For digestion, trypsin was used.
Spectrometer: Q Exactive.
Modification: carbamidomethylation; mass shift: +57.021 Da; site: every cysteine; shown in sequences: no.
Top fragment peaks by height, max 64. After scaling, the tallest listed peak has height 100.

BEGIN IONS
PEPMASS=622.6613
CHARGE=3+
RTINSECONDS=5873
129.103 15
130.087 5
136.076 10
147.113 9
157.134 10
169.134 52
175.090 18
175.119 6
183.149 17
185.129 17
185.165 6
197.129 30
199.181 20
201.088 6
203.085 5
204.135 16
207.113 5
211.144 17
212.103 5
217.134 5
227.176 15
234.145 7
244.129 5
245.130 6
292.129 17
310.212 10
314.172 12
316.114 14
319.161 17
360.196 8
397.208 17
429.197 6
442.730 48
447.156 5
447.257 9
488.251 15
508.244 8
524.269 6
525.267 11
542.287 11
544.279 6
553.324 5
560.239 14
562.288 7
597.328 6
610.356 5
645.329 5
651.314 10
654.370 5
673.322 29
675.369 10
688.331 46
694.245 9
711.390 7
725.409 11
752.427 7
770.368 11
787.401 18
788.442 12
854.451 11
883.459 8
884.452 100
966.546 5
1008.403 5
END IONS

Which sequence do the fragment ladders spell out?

The neutral mass of the precursor (m/z 622.6613, 3+) is 1864.962 Da.

In the y series, reading runs from the C-terminus and begins at water plus a proton (19.018):
y1 147.113: +128.095 = K
y2 234.145: +87.032 = S
y3 397.208: +163.063 = Y
y4 525.267: +128.059 = Q
y5 688.331: +163.064 = Y
y6 787.401: +99.070 = V
y7 884.452: +97.051 = P
From the final y ion to the whole peptide (MH+): 981.52 = unidentified residues

b series, N-terminal end first, starting from the mass of a proton (1.007):
b2 227.176: +226.169 = maybe L/I + L/I
b(n) 542.287: +315.111 = a gap that could be E + W
b(n) 673.322: +131.035 = M
b(n) 883.459: +210.137 = a gap that could be L/I + P

The complement of y 884.452 lies 99.07 from b 883.459: V

Reading, N- to C-terminus: [226.169 Da][315.111 Da]M[210.137 Da]VPVYQYSK (unresolved stretches are given as masses).

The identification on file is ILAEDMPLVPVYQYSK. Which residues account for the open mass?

226.169: IL, 226.168 by calculation
315.111: AED, 315.107 by calculation
210.137: PL, 210.137 by calculation
The whole peptide comes to 1864.964 Da, against 1864.962 measured.

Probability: 99%
Peak assignments:
* 147.113 = y1
* 234.145 = y2
* 397.208 = y3
* 525.267 = y4
* 688.331 = y5
* 787.401 = y6
* 884.452 = y7
* 442.730 = y7^2
* 597.328 = y10^2
* 227.176 = b2
* 542.287 = b5
* 673.322 = b6
* 883.459 = b8
* 129.103 = y1-H2O
* 130.087 = y1-NH3
* 508.244 = y4-NH3
* 524.269 = b5-H2O
* 199.181 = a2
* 645.329 = a6
* 157.134 = int LA-CO
* 169.134 = int VP-CO
* 183.149 = int PL-CO
* 185.129 = int LA
* 197.129 = int VP
* 201.088 = int AE
* 211.144 = int PL
* 292.129 = int YQ
* 310.212 = int PLV
* 314.172 = int LAE
* 316.114 = int AED
* 429.197 = int LAED
* 447.156 = int AEDM
* 488.251 = int PVYQ
* 651.314 = int PVYQY
* 136.076 = imm Y